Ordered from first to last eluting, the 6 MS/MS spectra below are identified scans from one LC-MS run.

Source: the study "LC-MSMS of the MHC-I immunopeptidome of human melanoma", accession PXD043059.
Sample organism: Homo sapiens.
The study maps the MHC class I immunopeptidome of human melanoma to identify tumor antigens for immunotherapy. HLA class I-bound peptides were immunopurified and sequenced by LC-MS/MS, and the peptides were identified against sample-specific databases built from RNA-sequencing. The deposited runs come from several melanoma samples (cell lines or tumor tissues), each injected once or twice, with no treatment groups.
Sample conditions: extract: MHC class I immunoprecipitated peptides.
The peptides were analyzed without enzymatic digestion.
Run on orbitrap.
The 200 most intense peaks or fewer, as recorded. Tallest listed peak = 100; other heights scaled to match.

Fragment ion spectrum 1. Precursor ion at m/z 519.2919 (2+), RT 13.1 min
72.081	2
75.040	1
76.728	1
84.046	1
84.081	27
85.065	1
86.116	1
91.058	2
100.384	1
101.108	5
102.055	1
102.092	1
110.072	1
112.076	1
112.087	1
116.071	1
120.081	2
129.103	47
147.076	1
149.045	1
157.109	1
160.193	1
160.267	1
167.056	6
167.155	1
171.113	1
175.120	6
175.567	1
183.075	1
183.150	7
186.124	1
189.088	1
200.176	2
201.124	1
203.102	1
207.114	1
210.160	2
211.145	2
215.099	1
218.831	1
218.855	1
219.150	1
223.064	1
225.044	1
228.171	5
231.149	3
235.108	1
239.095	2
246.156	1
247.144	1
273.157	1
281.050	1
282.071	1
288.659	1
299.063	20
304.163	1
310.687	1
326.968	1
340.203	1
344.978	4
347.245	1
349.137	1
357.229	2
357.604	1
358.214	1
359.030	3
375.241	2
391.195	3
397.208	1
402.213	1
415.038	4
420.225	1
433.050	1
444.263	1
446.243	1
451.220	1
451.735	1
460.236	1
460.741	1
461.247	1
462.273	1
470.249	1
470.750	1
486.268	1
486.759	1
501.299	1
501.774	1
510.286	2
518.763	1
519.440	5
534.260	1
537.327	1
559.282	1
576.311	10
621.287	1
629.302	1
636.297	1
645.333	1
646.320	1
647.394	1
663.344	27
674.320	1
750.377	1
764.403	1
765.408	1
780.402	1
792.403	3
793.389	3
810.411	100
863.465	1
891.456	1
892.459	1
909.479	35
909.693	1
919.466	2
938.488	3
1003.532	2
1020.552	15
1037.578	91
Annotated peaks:
y(1) +R	175.120
y(2) +E	304.163
y(3) +S	391.195
y(5) +GK	576.311
y(5)²⁺	288.659
y(6) +S	663.344
y(7) +F	810.411
y(8) +V	909.479
b(2) +KV	228.171
b(3) +F	375.241
b(4) +S	462.273
b(6) +GK	647.394
b(8) +SE	863.465
y(1)-H2O	157.109
y(5)-NH3	559.282
y(6)-H2O	645.333
y(6)-NH3	646.320
y(7)-H2O	792.403
y(7)-NH3	793.389
y(8)-H2O²⁺	446.243
b(2)-H2O	210.160
b(2)-NH3	211.145
b(3)-H2O	357.229
b(3)-NH3	358.214
b(4)-H2O	444.263
a(1)	101.108
a(2)	200.176
a(3)	347.245
prec-H2O²⁺	510.286
prec	1037.578
int. GK	186.124
int. FS-CO	207.114
int. VF-CO	219.150
int. FS	235.108
int. VF	247.144
int. SGK	273.157
int. FSGK	420.225
imm V	72.081
imm E-H2O	84.046
imm K-NH3	84.081
imm E	102.055
imm R-NH3	112.087
imm F	120.081
Best match: KVFSGKSER
Conf.: 0.99

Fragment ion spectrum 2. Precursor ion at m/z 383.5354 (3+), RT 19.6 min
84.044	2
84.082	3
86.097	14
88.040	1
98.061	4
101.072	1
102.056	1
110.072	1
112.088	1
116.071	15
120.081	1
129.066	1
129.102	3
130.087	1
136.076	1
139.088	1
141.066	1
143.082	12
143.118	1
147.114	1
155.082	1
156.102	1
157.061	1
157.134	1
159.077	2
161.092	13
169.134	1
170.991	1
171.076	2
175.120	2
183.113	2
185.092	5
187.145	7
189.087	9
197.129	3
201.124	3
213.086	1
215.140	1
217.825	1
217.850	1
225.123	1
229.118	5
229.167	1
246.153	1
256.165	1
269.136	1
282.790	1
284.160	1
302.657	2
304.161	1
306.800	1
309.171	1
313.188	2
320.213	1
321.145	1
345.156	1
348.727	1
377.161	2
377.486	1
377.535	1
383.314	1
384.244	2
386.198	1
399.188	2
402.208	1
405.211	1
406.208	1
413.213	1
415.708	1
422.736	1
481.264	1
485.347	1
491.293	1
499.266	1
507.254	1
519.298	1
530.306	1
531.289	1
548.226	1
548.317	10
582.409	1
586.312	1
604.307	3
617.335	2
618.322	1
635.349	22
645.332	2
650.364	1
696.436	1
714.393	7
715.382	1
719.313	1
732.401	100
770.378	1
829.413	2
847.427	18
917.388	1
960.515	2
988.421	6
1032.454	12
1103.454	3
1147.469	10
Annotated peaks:
y(1) +K	147.114
y(4) +TRS	491.293
y(4)²⁺	246.153
y(5) +G	548.317
y(6) +S	635.349
y(7) +P	732.401
y(8) +D	847.427
y(9) +I	960.515
y(10)²⁺ +T	531.289
b(2) +ST	189.087
y(1)-H2O	129.102
y(1)-NH3	130.087
y(5)-H2O	530.306
y(6)-H2O	617.335
y(6)-NH3	618.322
y(6)-H2O²⁺	309.171
y(7)-H2O	714.393
y(7)-NH3	715.382
y(8)-H2O	829.413
y(8)-NH3²⁺	415.708
b(2)-H2O	171.076
b(3)-H2O	284.160
b(4)-H2O	399.188
a(2)	161.092
prec-H2O³⁺	377.535
int. GT-H2O	141.066
int. GT	159.077
int. PS	185.092
int. TI-CO	187.145
int. TI-H2O	197.129
int. ID-CO	201.124
int. DP	213.086
int. TI	215.140
int. ID	229.118
int. SGTR	402.208
int. PSGTR	499.266
imm K-NH3	84.082
imm L/I	86.097
imm D	88.040
imm R-NH3	112.088
Best match: STIDPSGTRSK
Conf.: 0.99

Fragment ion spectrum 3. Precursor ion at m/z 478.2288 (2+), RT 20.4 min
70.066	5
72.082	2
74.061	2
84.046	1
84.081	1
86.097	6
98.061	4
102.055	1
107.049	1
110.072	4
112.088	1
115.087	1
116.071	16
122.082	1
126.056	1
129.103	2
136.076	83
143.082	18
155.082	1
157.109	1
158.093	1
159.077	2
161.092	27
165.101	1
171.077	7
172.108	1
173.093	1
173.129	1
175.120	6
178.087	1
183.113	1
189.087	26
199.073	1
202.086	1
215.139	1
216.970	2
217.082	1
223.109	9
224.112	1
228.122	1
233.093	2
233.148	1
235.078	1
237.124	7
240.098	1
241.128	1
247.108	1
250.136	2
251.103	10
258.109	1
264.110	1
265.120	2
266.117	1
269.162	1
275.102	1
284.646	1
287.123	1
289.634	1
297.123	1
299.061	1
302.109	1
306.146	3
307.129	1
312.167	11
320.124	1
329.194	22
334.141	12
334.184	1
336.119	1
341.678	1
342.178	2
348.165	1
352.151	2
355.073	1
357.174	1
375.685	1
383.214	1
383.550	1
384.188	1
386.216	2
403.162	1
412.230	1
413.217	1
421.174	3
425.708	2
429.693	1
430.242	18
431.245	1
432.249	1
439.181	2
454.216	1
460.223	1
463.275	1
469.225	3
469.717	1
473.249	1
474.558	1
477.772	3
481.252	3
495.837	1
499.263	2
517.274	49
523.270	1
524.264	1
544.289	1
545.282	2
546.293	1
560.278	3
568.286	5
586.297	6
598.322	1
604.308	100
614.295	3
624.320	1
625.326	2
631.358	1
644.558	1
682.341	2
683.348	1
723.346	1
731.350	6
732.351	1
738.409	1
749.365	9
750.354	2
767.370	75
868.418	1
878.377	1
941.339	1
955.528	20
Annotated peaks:
y(1) +R	175.120
y(3) +PG	329.194
y(4) +T	430.242
y(5) +S	517.274
y(6) +S	604.308
y(7) +Y	767.370
y(7)²⁺	384.188
y(8) +T	868.418
b(2) +ST	189.087
b(3) +Y	352.151
b(4) +S	439.181
y(1)-H2O	157.109
y(1)-NH3	158.093
y(3)-NH3	312.167
y(4)-H2O	412.230
y(4)-NH3	413.217
y(5)-H2O	499.263
y(5)-H2O²⁺	250.136
y(6)-H2O	586.297
y(7)-H2O	749.365
y(8)-H2O²⁺	425.708
b(2)-H2O	171.077
b(3)-H2O	334.141
b(4)-H2O	421.174
a(2)	161.092
prec-H2O²⁺	469.225
prec-NH3²⁺	469.717
int. PG	155.082
int. YS-CO	223.109
int. YS-H2O	233.093
int. TY-CO	237.124
int. TY-H2O	247.108
int. YS	251.103
int. TY	265.120
imm P	70.066
imm T	74.061
imm R-NH3	112.088
imm Y	136.076
int. YS-CO isotope	224.112
y(4) isotope	431.245
Best match: STYSSTPGR
Conf.: 0.99

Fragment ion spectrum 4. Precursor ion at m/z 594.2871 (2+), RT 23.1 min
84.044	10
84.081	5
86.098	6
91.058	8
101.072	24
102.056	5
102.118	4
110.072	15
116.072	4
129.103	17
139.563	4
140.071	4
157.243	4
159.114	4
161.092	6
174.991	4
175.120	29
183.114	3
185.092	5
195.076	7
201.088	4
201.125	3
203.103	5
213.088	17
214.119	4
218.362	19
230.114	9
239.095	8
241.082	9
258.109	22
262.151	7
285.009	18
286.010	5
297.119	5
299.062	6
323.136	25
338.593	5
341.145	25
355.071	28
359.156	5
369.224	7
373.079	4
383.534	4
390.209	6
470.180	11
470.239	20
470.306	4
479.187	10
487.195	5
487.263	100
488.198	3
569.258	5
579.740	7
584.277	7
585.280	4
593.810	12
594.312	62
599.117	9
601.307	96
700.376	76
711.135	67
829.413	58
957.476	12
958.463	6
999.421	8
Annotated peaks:
y(1) +R	175.120
y(2) +S	262.151
y(4) +GA	390.209
y(5) +P	487.263
y(6) +N	601.307
y(7) +V	700.376
y(8) +E	829.413
y(9) +Q	957.476
b(3) +ETQ	359.156
y(5)-NH3	470.239
y(6)-NH3	584.277
b(2)-H2O	213.088
b(3)-H2O	341.145
b(5)-H2O	569.258
a(1)	102.056
a(2)	203.103
int. VN	214.119
int. TQ	230.114
int. QE	258.109
imm E-H2O	84.044
imm Q	101.072
y(6)-NH3 isotope	585.280
Best match: ETQEVNPGASR
Conf.: 0.99

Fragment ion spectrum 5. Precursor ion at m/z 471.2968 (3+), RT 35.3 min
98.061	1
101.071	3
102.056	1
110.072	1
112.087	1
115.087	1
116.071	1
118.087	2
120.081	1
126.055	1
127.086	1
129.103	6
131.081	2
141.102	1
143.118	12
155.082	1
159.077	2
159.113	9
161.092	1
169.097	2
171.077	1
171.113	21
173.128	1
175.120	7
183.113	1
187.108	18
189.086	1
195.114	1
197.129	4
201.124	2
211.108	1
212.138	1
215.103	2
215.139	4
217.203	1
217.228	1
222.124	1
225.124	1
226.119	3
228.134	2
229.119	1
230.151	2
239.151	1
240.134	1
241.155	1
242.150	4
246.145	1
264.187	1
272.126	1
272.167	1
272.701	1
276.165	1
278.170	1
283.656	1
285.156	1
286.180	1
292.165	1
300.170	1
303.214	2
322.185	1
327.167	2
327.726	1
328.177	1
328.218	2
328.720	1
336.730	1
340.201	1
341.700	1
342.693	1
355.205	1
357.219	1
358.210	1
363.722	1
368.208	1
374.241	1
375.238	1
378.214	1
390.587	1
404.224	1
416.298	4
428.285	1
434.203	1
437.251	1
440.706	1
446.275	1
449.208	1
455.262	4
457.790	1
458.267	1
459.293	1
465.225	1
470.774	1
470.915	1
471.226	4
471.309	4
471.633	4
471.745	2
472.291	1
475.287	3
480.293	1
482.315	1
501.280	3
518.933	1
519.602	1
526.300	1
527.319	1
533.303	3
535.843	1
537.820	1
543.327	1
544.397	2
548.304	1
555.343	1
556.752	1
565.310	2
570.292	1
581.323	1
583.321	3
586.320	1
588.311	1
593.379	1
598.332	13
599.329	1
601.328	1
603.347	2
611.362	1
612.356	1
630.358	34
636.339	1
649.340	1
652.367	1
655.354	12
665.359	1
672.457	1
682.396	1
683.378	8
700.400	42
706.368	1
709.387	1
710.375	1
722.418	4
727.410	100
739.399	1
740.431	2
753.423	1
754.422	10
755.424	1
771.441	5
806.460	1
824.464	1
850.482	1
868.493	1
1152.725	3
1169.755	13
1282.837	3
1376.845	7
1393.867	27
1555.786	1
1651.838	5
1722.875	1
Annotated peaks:
y(1) +R	175.120
y(2) +K	303.214
y(3) +I	416.298
y(4) +K	544.397
y(4)²⁺	272.701
y(5) +Q	672.457
y(5)²⁺	336.730
y(7)²⁺ +LE	457.790
y(8)²⁺ +R	535.843
y(9) +V	1169.755
y(9)³⁺	390.587
y(10) +I	1282.837
y(10)³⁺	428.285
b(6)	740.431
b(7) +Q	868.493
b(9)²⁺ +KI	555.343
y(4)-NH3²⁺	264.187
y(5)-NH3²⁺	328.218
y(9)-NH3	1152.725
b(2)-H2O	225.124
b(4)-H2O	480.293
b(5)-H2O	593.379
b(6)-H2O	722.418
b(7)-H2O	850.482
a(1)	102.056
a(2)	215.139
imm Q	101.071
imm R-NH3	112.087
y(5)-NH3²⁺ isotope	328.720
Best match: EIVRLEQKIKR
Conf.: 0.90

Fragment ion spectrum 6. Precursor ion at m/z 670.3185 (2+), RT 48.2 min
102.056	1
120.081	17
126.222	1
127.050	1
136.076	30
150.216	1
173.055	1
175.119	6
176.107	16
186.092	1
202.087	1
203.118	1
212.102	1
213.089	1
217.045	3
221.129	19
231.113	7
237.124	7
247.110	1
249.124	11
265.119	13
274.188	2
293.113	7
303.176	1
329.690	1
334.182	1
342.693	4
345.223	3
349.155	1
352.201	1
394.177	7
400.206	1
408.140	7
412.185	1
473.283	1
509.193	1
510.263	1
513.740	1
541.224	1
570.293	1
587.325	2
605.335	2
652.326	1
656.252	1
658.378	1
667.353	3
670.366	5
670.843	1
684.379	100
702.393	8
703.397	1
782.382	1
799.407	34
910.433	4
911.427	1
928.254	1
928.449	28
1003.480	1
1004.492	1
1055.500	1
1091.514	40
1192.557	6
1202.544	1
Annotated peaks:
y(1) +R	175.119
y(2) +V	274.188
y(3) +A	345.223
y(4) +Q	473.283
y(5) +N	587.325
y(6) +P	684.379
y(6)²⁺	342.693
y(7) +D	799.407
y(7)²⁺	400.206
y(8) +E	928.449
y(9) +Y	1091.514
y(10) +T	1192.557
b(2) +FT	249.124
b(3) +Y	412.185
b(4) +E	541.224
b(5) +D	656.252
y(6)-NH3	667.353
y(6)-NH3²⁺	334.182
y(7)-NH3	782.382
y(8)-H2O	910.433
b(2)-H2O	231.113
b(3)-H2O	394.177
a(2)	221.129
int. PN	212.102
int. DP	213.089
int. TY-CO	237.124
int. TY-H2O	247.110
int. TY	265.119
int. YE	293.113
int. YED	408.140
int. PNQAV	510.263
imm E	102.056
imm F	120.081
imm Y	136.076
Best match: FTYEDPNQAVR
Conf.: 0.99